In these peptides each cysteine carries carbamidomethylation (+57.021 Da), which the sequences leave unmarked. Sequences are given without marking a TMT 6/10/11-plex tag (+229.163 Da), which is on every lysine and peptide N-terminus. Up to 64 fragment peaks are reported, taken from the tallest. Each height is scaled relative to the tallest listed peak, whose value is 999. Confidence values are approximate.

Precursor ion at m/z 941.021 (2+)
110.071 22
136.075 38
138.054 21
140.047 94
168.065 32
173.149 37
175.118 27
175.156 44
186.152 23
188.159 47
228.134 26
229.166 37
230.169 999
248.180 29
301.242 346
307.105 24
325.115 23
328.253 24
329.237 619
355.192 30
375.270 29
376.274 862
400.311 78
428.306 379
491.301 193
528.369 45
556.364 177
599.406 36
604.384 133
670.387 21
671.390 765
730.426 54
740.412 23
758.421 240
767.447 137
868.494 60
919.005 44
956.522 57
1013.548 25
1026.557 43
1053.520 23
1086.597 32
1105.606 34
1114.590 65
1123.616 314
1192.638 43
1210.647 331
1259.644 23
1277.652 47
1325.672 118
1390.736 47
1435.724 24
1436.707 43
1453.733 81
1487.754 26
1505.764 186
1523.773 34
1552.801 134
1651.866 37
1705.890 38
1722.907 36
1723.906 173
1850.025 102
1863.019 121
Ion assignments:
mz,ion
230.169,whole tag
376.274,y1
671.390,b4
329.237,b1
428.306,b2
301.242,a1
1210.647,y9
1123.616,y8
758.421,b5
491.301,y2
1505.764,b12
556.364,b3
767.447,y4
1552.801,y12
604.384,y3
1325.672,y10
1453.733,y11
400.311,a2
1114.590,b9
868.494,y5
956.522,b7
730.426,a5
1390.736,b11
1277.652,b10
528.369,a3
1026.557,y7
1192.638,y9-H2O
1436.707,y11-NH3
136.075,imm Y
1105.606,y8-H2O
1086.597,a9
1487.754,b12-H2O
228.134,int. VQ
1013.548,b8
1435.724,y11-H2O
740.412,b5-H2O
1259.644,b10-H2O
Best match: VVQDSPTGTYLDK (almost certain, 99%)
Modifications: only the fixed ones
Theoretical neutral mass: 1880.0297 Da
Matched intensity: 85%
Cleavages seen: 12 of 12
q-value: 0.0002
Protein match: Uncharacterized protein (NEMVEDRAFT_v1g247874, A7SX05)
Location: 112-124
Observed mass: 1880.027 Da
Residues whose order the peaks leave open: none

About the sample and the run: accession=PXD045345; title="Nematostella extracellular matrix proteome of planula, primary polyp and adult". Sample: Nematostella vectensis. Sample details: material: decellularized mesoglea (extracellular matrix). Cleavage enzyme: trypsin. These spectra were measured on Q Exactive.